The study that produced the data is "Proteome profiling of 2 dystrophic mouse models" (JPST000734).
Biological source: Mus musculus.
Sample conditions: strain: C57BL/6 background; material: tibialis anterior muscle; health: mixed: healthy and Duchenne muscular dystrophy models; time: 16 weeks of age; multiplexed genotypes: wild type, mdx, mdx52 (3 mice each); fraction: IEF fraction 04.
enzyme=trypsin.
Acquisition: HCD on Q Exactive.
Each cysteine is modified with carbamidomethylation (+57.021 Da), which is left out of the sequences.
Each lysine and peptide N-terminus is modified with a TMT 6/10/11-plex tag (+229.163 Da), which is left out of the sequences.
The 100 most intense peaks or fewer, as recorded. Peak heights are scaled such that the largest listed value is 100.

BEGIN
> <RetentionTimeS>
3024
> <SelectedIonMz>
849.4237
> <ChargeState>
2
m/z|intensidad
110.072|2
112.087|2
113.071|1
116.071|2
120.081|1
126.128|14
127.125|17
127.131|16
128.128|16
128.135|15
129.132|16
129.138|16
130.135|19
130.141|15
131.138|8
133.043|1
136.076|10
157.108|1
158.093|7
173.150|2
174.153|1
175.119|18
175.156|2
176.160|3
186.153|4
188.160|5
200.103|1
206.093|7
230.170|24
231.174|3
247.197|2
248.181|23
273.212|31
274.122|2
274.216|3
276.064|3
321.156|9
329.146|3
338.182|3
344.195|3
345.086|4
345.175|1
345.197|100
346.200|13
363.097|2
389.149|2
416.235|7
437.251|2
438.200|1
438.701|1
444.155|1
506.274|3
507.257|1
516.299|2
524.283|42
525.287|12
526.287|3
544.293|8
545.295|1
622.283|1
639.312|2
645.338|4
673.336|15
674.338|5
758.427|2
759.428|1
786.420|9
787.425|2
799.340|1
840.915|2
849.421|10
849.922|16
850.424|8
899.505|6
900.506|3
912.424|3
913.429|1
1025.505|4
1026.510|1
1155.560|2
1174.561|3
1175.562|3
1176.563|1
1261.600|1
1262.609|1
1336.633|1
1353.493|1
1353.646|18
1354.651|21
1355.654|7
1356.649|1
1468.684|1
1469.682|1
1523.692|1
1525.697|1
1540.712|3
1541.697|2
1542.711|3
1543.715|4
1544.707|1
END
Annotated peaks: 175.119: y1+ +R, 338.182: y2+ +Y, 437.251: y3+ +V, 524.283: y4+ +S, 639.312: y5+ +D, 799.340: y6+ +C, 912.424: y7+ +L, 1025.505: y8+ +I, 1353.646: y11+ +AQE, 345.197: b1+ +N[Deamidated], 416.235: b2+ +A, 544.293: b3+ +Q, 673.336: b4+ +E, 786.420: b5+ +I, 899.505: b6+ +L, 1174.561: b8+ +CD, 1261.600: b9+ +S, 157.108: y1-H2O+, 158.093: y1-NH3+, 321.156: y2-NH3+, 506.274: y4-H2O+, 507.257: y4-NH3+, 622.283: y5-NH3+, 516.299: a3+, 645.338: a4+, 758.427: a5+, 840.915: precursor-NH3++, 849.421: precursor++, 200.103: int(AQ), 274.122: int(LC), 276.064: int(CD), 329.146: int(AQE), 345.086: int(CDS-H2O), 363.097: int(CDS), 389.149: int(LCD), 112.087: Imm-R-NH3, 133.043: Imm-C(cam), 136.076: Imm-Y, 230.170: whole tag, 126.128: reporter ion, 127.125: reporter ion, 127.131: reporter ion, 128.128: reporter ion, 128.135: reporter ion, 129.132: reporter ion, 129.138: reporter ion, 130.135: reporter ion, 130.141: reporter ion, 131.138: reporter ion, 231.174: whole tag 13C, 346.200: b1+ 13C, 525.287: y4+ 13C, 526.287: y4+ 13C2, 545.295: b3+ 13C, 674.338: b4+ 13C, 759.428: a5+ 13C, 787.425: b5+ 13C, 849.922: precursor++ 13C, 850.424: precursor++ 13C2, 900.506: b6+ 13C, 913.429: y7+ 13C, 1026.510: y8+ 13C, 1175.562: b8+ 13C, 1176.563: b8+ 13C2, 1262.609: b9+ 13C, 1354.651: y11+ 13C, 1355.654: y11+ 13C2, 1356.649: y11+ 13C3
Candidates, best first:
1. N[Deamidated]AQEILCDSVYR	99%
Modifications: deamidation on N1
Molecular formula: C69[13C]4H117N18[15N]O25S
Monoisotopic mass: 1696.8293 Da
Error: +2.1 ppm
Intensity explained: 84%
Observed mass: 1696.833 Da
Order taken from the database: none